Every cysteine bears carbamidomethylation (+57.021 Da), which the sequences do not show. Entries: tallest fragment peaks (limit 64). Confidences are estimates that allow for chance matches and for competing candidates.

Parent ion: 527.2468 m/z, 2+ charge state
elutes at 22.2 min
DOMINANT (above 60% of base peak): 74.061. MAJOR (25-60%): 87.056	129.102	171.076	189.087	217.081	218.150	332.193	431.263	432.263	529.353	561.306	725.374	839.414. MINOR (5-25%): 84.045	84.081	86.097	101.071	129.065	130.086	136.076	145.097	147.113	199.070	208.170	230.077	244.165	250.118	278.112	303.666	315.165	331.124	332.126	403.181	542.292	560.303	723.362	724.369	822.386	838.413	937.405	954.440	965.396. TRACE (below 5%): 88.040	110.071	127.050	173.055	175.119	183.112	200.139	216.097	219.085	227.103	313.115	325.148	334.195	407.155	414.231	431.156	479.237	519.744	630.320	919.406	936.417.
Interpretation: TDNYEVNAK
Certainty: 0.99
Modifications: none | Elemental formula: C44H68N12O18 | Calculated monoisotopic mass: 1052.4775 Da | Bonds covered: 7 of 8 | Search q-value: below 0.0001 | Order taken from the database: T1-D2
Marked peaks: 74.06 -> a1 | 84.05 -> imm E-H2O | 84.08 -> imm K-NH3 | 87.06 -> imm N | 88.04 -> imm D | 129.10 -> y1-H2O | 130.09 -> y1-NH3 | 136.08 -> imm Y | 147.11 -> y1 | 189.09 -> a2 | 199.07 -> b2-H2O | 200.14 -> y2-H2O | 217.08 -> b2 | 218.15 -> y2 | 313.12 -> b3-H2O | 315.17 -> y3-NH3 | 331.12 -> b3 | 332.19 -> y3 | 407.16 -> int NYE | 414.23 -> y4-NH3 | 431.26 -> y4 | 542.29 -> y5-H2O | 560.30 -> y5 | 723.36 -> y6

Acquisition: The specimen is from Burkholderia sp. H5.7(2011). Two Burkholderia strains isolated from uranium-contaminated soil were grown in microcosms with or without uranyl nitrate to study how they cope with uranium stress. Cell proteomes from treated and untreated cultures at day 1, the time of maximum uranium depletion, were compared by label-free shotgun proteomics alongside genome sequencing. Conditions of this sample: strain: SRS-46; genome: SAMN08567954; material: cells; treatment: uranyl nitrate; dose: 1000 µM uranium; time: 1 day; medium: 4 M medium with 0.04% yeast extract. Digestion of the proteins employed trypsin. The mass spectrometer used for acquisition was Q Exactive.